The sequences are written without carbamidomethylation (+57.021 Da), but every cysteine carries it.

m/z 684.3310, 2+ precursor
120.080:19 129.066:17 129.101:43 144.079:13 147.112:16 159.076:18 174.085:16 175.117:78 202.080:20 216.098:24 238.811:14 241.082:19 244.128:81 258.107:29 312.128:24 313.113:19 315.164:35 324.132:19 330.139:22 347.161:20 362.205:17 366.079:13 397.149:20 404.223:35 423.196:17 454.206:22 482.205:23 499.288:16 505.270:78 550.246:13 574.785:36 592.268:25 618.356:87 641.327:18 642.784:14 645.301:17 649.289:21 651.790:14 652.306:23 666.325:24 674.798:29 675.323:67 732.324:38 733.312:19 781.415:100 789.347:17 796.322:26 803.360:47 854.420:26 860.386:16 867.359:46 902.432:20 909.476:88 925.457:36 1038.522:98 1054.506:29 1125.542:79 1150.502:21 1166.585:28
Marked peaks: 175.117: y1; 404.223: y4; 505.270: y5; 618.356: y6; 781.415: y7; 909.476: y8; 1038.522: y9; 1166.585: y10; 202.080: b2; 330.139: b3; 574.785: y10-H2O++; 312.128: b3-H2O; 313.113: b3-NH3; 174.085: a2; 675.323: parent-H2O++; 159.076: int. SA; 216.098: int. SQ; 258.107: int. QE
Leading candidate: NSQEQYLTSAAR
Confidence: 99%
PTMs: none
Formula: C56H90N18O22
Intensity explained: 45%
Source protein: Serine/threonine-protein kinase mrck-1 (mrck-1, O01583)
Position in protein: 833-844
Protein's organism: Caenorhabditis elegans
Precursor neutral mass: 1366.647 Da
Order taken from the database: N1-S2, S9-A11

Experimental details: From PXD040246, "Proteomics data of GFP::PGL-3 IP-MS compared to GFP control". Biological source: Caenorhabditis elegans. Experimental condition: material: embryos; treatment: heat stress (26 °C); extract: GFP-Trap immunoprecipitation. Digested with trypsin. Spectra from Orbitrap Exploris 480, fragmentation method HCD.